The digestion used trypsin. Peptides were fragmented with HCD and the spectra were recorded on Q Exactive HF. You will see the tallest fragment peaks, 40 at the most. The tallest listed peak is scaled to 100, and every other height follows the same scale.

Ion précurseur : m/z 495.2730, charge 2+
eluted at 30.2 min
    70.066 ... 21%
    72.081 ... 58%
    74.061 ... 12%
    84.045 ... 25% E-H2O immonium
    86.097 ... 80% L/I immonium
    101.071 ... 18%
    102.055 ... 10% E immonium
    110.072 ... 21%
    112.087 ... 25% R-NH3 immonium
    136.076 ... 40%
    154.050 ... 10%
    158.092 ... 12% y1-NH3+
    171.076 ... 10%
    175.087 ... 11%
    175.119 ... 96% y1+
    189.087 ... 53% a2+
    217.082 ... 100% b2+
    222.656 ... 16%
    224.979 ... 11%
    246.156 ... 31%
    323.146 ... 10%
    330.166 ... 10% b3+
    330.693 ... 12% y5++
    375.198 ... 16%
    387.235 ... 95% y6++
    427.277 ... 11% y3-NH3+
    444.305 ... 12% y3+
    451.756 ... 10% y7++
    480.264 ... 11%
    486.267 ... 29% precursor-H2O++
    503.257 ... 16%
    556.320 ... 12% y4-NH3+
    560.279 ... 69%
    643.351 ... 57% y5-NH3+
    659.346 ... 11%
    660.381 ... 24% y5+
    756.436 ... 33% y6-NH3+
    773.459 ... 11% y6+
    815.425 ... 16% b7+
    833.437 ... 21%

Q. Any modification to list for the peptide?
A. No, nothing to report.

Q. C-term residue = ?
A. Arginine, i.e. R.

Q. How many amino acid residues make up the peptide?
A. Number of residues: 8.

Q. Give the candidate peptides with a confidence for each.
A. SEISELRR
Confidence: almost certain

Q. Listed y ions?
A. y1, y3, y5, y6 and y7.

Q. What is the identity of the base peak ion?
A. The ion observed at m/z 217.082 is b2+. It represents the first 2 residues (SE), charge 1+.

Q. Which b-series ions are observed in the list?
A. b2, b3 and b7.

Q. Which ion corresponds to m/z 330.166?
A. That peak, m/z 330.166, is b3+: the first 3 residues (SEI), charge 1+.